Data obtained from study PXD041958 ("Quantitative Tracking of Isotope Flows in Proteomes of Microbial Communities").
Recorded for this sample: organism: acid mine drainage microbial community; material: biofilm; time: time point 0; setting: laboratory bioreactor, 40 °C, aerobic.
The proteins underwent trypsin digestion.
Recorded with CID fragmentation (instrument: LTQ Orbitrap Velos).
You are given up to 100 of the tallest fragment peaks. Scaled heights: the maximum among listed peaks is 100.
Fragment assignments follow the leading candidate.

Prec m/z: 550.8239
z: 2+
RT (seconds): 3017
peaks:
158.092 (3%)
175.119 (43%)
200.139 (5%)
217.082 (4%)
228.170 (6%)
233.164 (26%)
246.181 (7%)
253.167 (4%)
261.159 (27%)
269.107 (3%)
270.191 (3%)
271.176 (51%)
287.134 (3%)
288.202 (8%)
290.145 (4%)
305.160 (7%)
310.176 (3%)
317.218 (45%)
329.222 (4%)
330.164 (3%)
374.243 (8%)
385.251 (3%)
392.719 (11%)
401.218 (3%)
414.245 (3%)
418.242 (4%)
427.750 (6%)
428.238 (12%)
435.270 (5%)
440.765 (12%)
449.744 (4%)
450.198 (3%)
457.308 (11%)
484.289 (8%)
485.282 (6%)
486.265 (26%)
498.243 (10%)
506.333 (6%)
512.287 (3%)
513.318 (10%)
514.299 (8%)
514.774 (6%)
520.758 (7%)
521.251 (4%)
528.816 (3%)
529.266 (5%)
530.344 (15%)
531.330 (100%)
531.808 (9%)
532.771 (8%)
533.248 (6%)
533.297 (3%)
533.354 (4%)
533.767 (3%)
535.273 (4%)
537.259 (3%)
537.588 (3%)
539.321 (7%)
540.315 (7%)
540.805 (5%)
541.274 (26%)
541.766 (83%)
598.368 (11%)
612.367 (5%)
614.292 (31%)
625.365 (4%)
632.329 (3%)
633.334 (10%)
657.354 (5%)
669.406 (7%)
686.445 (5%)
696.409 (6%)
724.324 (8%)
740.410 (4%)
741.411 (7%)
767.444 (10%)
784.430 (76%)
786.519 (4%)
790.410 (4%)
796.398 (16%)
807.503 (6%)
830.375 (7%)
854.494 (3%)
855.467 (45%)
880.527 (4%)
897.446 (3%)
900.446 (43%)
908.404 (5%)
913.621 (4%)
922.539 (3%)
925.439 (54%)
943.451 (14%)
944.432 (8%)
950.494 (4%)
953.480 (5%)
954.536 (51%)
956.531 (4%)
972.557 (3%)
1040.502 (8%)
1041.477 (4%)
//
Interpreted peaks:
- 246.181: y2
- 317.218: y3
- 414.245: b4
- 485.282: b5
- 598.368: b6
- 669.406: b7
- 784.430: b8
- 392.719: b8++
- 855.467: b9
- 428.238: b9++
- 954.536: b10
- 228.170: y2-H2O
Potential peptides:
- RGVTALADAVK (0.99)
Mods: none; Bonds covered: 7 of 10; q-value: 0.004; Cleavage: one end was not made by the enzyme; Order taken from the database: R1-T4